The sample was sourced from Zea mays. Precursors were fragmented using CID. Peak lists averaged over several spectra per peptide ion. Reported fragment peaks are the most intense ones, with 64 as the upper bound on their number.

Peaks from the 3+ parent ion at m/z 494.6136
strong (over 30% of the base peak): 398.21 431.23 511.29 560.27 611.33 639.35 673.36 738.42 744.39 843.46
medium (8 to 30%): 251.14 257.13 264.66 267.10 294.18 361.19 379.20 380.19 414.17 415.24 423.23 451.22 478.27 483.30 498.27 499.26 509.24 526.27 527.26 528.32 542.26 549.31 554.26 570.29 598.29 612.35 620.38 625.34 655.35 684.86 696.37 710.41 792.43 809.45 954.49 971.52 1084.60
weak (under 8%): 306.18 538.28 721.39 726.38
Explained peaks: int(HL) 251.14, int(EH) 267.10, y2 294.18, int(HLQ) 379.20, int(LEH) 380.19, b3 398.21, int(EHF) 414.17, y3 431.23, int(ALEH) 451.22, int(HLQV) 478.27, a4 483.30, b4 511.29, int(FHLQ) 526.27, int(LEHF) 527.26, y4-H2O 542.26, y4 560.27, y10++ 611.33, b5 639.35, y5-H2O 655.35, y5 673.36, y11++ 684.86, b6-NH3 721.39, y6-H2O 726.38, b6 738.42, y6 744.39, b7-NH3 792.43, b7 809.45, y7 843.46, y8-NH3 954.49, y8 971.52, y9 1084.60
Peptide: LFHLQVALEHFK (99%)
Modifications: none; Bonds covered: 10 of 11